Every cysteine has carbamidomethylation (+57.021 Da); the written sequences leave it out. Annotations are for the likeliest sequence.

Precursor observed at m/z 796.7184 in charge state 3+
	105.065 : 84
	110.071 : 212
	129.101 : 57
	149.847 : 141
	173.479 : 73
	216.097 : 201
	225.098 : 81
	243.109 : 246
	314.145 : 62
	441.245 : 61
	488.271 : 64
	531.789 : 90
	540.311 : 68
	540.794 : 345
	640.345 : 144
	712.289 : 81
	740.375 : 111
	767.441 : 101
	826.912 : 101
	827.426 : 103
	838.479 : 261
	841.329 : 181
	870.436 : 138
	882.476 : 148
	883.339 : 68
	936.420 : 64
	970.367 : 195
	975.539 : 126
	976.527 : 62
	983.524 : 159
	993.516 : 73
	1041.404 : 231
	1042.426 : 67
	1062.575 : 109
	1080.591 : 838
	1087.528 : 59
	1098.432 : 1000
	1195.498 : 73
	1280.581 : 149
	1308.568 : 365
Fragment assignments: 243.109: y2 | 314.145: y3 | 640.345: y6 | 882.476: y7 | 983.524: y8 | 1080.591: y9 | 540.794: y9(2+) | 216.097: b2 | 712.289: b6 | 841.329: b7 | 970.367: b8 | 1041.404: b9 | 1098.432: b10 | 1195.498: b11 | 1308.568: b12 | 225.098: y2-H2O | 1062.575: y9-H2O | 531.789: y9-H2O(2+) | 1280.581: a12 | 441.245: internal PTK[+114.0429] | 540.311: internal PTK[+114.0429]V | 767.441: internal PTK[+114.0429]VNL | 110.071: Imm-H
Suggested sequence: SQTEEHEEAGPLPTK[+114.0429]VNLAHS (near certain)
Mods: a diglycine remnant of ubiquitin on K15
Molecular formula: C100H158N30O38
Share of listed intensity explained: 76%
From protein: Transmembrane protein 59 (Tmem59, Q9QY73)
Location: 301-321
Organism: Mus musculus
Measured neutral mass: 2387.133 Da

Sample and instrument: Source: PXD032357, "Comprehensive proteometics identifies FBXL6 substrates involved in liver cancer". The sample is from Mus musculus. Experimental condition: material: liver tissue; health: hepatocellular carcinoma. Protease used: trypsin. Spectra from Orbitrap Fusion, fragmentation method HCD.